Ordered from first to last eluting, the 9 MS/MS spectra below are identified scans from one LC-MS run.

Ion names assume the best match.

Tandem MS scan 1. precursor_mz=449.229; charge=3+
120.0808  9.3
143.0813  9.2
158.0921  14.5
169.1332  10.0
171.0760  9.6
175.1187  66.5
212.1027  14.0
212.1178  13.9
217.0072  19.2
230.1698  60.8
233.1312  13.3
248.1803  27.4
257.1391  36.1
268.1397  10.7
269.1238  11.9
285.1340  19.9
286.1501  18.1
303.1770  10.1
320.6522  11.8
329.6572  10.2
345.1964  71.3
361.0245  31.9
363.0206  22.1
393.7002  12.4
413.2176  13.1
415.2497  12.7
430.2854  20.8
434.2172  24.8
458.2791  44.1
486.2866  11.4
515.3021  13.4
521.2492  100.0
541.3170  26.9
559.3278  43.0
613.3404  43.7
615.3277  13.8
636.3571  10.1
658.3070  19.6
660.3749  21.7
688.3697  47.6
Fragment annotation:
175.12,y1 +R
303.18,y2 +Q
434.22,y3 +M
521.25,y4 +S
658.31,y5 +H
329.66,y5++
345.20,b1 +[+229.1629]-D
458.28,b2 +I
559.33,b3 +T
688.37,b4 +E
413.22,b5++ +H
158.09,y1-NH3
286.15,y2-NH3
320.65,y5-H2O++
541.32,b3-H2O
430.29,a2
660.37,a4
230.17,intact tag
Top hit: [+229.1629]-DITEHSMQR
Assignment confidence: 0.99
Alternative assignments: none close

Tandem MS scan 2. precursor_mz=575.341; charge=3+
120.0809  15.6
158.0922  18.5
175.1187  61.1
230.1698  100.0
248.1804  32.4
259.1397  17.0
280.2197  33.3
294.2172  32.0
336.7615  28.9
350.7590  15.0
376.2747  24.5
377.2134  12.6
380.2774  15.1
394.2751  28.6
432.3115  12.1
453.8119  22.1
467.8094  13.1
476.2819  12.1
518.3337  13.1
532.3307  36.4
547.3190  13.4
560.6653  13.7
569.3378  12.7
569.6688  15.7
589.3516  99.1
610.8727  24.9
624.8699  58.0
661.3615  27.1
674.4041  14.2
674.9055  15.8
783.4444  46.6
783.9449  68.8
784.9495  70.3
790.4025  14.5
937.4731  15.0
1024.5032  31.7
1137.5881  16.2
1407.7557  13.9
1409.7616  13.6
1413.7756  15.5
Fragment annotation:
175.12,y1 +R
377.21,y3 +TT
476.28,y4 +V
547.32,y5 +A
661.36,y6 +N
790.40,y7 +E
937.47,y8 +F
1024.50,y9 +S
1137.59,y10 +I
294.22,b1++ +[+229.1629]-K[+229.1629]
350.76,b2++ +I
394.28,b3++ +S
467.81,b4++ +F
532.33,b5++ +E
589.35,b6++ +N
624.87,b7++ +A
674.40,b8++ +V
158.09,y1-NH3
259.14,y2-NH3
569.34,prec-H2O+++
569.67,prec-NH3+++
120.08,F immonium
230.17,intact tag
674.91,b8++ iso1
Top hit: [+229.1629]-K[+229.1629]ISFENAVTTR
Assignment confidence: 0.99
Alternative assignments: none close

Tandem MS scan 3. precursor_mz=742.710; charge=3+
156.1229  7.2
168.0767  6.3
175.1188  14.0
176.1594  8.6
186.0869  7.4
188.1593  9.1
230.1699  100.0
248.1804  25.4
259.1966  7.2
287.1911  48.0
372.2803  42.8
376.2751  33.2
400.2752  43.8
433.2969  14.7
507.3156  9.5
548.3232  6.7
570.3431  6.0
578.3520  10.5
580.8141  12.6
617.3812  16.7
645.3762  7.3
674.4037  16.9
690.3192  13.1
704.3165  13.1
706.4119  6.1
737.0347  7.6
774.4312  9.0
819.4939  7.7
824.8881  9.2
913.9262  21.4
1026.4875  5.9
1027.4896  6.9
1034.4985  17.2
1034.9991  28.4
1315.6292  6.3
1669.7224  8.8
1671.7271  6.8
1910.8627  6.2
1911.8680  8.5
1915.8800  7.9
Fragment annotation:
376.28,y1 +K[+229.1629]
507.32,y2 +M
578.35,y3 +A
706.41,y4 +Q
819.49,y5 +I
1315.63,y9
913.93,y13++
287.19,b1 +[+229.1629]-G
400.28,b2 +L
774.43,b5 +PYN
704.32,b10++
824.89,b12++ +IQ
259.20,a1
372.28,a2
737.03,prec-NH3+++
186.09,int(AN)
230.17,intact tag
Top hit: [+229.1629]-GLPYNHANC[+57.0215]EIQAMK[+229.1629] + a sodium ion in place of a proton (+21.982 Da) (site open)
Assignment confidence: 0.90
Alternative assignments: none close

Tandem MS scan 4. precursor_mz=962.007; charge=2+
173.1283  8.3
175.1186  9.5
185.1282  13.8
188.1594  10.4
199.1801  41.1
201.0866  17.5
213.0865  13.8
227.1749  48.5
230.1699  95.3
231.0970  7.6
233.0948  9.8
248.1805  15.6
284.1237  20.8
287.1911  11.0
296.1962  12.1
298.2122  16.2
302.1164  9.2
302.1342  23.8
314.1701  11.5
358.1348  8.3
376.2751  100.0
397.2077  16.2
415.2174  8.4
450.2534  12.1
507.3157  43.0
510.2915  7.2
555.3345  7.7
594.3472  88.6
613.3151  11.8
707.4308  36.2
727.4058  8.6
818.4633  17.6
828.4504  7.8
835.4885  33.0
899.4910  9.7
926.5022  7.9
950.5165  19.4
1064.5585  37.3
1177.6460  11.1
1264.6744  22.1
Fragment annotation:
376.28,y1 +K[+229.1629]
507.32,y2 +M
594.35,y3 +S
707.43,y4 +L
835.49,y5 +Q
950.52,y6 +D
1064.56,y7 +N
1177.65,y8 +I
1264.67,y9 +S
227.17,b2 +IL
298.21,b3 +A
818.46,y5-NH3
510.29,b5-H2O
199.18,a2
185.13,int(LA)
201.09,int(AE)
213.09,int(ET-H2O)
231.10,int(ET)
233.09,int(TM)
284.12,int(AET-H2O)
302.13,int(AET)
314.17,int(LAE)
358.13,int(NDQ)
415.22,int(LAET)
230.17,intact tag
Top hit: ILAETMSINDQLSMK[+229.1629]
Assignment confidence: 0.99
Alternative assignments: none close

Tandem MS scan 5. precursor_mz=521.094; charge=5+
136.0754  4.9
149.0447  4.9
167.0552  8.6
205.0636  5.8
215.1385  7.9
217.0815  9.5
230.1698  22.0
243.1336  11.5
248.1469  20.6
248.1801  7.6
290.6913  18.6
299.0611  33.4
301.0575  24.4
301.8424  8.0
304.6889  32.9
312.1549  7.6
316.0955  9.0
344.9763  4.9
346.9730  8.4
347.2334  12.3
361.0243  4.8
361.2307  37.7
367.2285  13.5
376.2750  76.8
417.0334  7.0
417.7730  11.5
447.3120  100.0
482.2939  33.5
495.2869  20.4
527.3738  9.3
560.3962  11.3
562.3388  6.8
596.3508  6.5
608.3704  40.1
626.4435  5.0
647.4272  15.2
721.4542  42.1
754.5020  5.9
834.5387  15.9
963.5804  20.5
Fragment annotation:
376.28,y1 +K[+229.1629]
447.31,y2 +A
560.40,y3 +L
647.43,y4 +S
367.23,b1 +[+229.1629]-H
495.29,b2 +Q
248.15,b2++
608.37,b3 +L
304.69,b3++
721.45,b4 +I
361.23,b4++
834.54,b5 +I
417.77,b5++
963.58,b6 +E
482.29,b6++
596.35,b8++ +ID
205.06,int(GM[+15.9949])
215.14,int(TL)
217.08,int(DT)
243.13,int(IE)
230.17,intact tag
Top hit: [+229.1629]-HQLIIEIDTLQGM[+15.9949]TDSLAK[+229.1629] at M+1
Assignment confidence: 0.99
Alternative assignments: none close

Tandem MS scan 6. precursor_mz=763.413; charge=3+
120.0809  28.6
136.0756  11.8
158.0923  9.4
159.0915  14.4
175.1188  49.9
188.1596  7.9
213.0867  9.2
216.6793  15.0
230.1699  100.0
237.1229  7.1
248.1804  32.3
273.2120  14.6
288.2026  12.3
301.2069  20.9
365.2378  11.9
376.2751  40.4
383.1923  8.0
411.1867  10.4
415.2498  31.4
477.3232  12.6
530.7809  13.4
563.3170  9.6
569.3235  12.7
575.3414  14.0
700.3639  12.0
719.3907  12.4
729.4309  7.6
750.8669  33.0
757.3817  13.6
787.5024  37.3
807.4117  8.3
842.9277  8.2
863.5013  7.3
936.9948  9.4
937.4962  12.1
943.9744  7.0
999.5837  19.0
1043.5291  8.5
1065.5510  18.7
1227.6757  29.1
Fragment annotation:
175.12,y1 +R
288.20,y2 +I
787.50,y7
999.58,y9 +PD
1227.68,y11 +PM
936.99,y17++
301.21,b1 +[+229.1629]-A
415.25,b2 +N
569.32,b4 +PG
700.36,b5 +M
757.38,b6 +G
530.78,b8++ +FR
750.87,b12++
807.41,b13++ +L
842.93,b14++ +A
943.97,b16++ +TT
158.09,y1-NH3
1043.53,b8-NH3
273.21,a1
213.09,int(PD)
120.08,F immonium
230.17,intact tag
937.50,y17++ iso1
Top hit: [+229.1629]-ANPGMGFRPMPDLATTLIR at M+1
Assignment confidence: 0.99
Alternative assignments: none close

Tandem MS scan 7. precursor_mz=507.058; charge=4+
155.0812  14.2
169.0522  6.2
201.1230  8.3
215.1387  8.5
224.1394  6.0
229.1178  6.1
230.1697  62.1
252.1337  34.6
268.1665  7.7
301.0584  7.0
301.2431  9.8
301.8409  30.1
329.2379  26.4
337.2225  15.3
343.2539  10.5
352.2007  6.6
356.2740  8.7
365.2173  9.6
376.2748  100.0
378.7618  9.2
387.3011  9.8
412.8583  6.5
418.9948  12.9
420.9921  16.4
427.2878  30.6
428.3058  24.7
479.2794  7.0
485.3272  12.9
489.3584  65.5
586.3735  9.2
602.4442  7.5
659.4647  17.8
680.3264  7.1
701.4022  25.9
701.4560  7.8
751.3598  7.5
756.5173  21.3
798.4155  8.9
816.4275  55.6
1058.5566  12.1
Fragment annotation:
376.27,y1 +K[+229.1629]
489.36,y2 +L
602.44,y3 +I
659.46,y4 +G
756.52,y5 +P
378.76,y5++
427.29,y6++ +P
329.24,b1 +[+229.1629]-V
428.31,b2 +V
485.33,b3 +G
586.37,b4 +T
701.40,b5 +D
816.43,b6 +D
1058.56,b8 +IE
798.42,b6-H2O
301.24,a1
155.08,int(PG)
201.12,int(DI-CO)
229.12,int(DI)
252.13,int(PPG)
268.17,int(PGI)
365.22,int(LPPG)
230.17,intact tag
Top hit: [+229.1629]-VVGTDDIELPPGILK[+229.1629] at M+1
Assignment confidence: 0.99
Alternative assignments: none close

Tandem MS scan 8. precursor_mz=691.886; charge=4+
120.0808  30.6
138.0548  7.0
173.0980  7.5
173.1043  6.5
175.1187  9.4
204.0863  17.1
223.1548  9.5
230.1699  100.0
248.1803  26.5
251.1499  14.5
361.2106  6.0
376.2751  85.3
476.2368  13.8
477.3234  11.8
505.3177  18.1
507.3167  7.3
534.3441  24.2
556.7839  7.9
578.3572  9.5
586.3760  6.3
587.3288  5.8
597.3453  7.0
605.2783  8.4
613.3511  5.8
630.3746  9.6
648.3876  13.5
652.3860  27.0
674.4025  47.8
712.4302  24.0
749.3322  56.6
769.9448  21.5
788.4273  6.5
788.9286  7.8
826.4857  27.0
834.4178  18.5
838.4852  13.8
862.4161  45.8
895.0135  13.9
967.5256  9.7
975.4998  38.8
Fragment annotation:
376.28,y1 +K[+229.1629]
505.32,y2 +E
652.39,y3 +F
838.49,y5 +SV
967.53,y6 +E
712.43,y8++ +K[+229.1629]V
769.94,y9++ +D
826.49,y10++ +L
895.01,y11++ +H
361.21,b1 +[+229.1629]-M
476.24,b2 +D
605.28,b3 +E
749.33,b5 +SG
862.42,b6 +I
975.50,b7 +L
556.78,b8++ +H
834.42,a6
223.15,int(LH-CO)
251.15,int(LH)
586.38,int(LDK[+229.1629])
120.08,F immonium
230.17,intact tag
Top hit: [+229.1629]-MDESGILHLDK[+229.1629]VESVFEK[+229.1629] at M+1
Assignment confidence: 0.99
Alternative assignments: none close

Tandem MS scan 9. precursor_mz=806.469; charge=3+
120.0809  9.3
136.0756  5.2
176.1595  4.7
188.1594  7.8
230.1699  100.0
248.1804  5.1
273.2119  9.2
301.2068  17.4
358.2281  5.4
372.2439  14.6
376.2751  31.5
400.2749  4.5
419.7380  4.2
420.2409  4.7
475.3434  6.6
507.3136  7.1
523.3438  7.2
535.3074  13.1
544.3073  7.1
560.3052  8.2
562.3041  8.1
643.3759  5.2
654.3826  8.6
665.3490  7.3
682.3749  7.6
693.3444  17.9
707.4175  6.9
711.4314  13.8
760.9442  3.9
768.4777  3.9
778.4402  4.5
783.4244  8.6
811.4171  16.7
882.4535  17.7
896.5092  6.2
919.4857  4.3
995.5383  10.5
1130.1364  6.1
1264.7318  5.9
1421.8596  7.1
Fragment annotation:
376.28,y1 +K[+229.1629]
523.34,y2 +F
654.38,y3 +M
783.42,y4 +E
896.51,y5 +L
1421.86,y8 +PAK[+229.1629]
711.43,y8++
301.21,b1 +[+229.1629]-A
372.24,b2 +A
535.31,b3 +Y
682.37,b4 +F
811.42,b5 +E
882.45,b6 +A
995.54,b7 +L
760.94,b10++ +PAK[+229.1629]
273.21,a1
507.31,a3
768.48,int(PAK[+229.1629]LE)
120.08,F immonium
136.08,Y immonium
230.17,intact tag
Top hit: [+229.1629]-AAYFEALPAK[+229.1629]LEMFK[+229.1629] at M+1
Assignment confidence: 0.99
Alternative assignments: none close

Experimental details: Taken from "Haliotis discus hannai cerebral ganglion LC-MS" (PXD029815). The material is from Haliotis discus hannai. The study asks why abalone movement behaviour differs between day and night. Cerebral ganglia of Haliotis discus hannai were collected at midnight (group D) and noon (group L) and compared by TMT quantitative proteomics; the labelled peptide mix was fractionated into 10 fractions, each run once. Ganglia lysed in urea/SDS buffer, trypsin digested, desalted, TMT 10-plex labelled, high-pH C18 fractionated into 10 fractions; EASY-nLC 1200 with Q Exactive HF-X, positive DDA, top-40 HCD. Conditions of this sample: run type: fraction series; material: cerebral ganglion; time of day: 00:00 (group D) and 12:00 (group L) mixed in TMT set. Peptides were produced with trypsin as the protease. The technique used to fragment the peptides was HCD.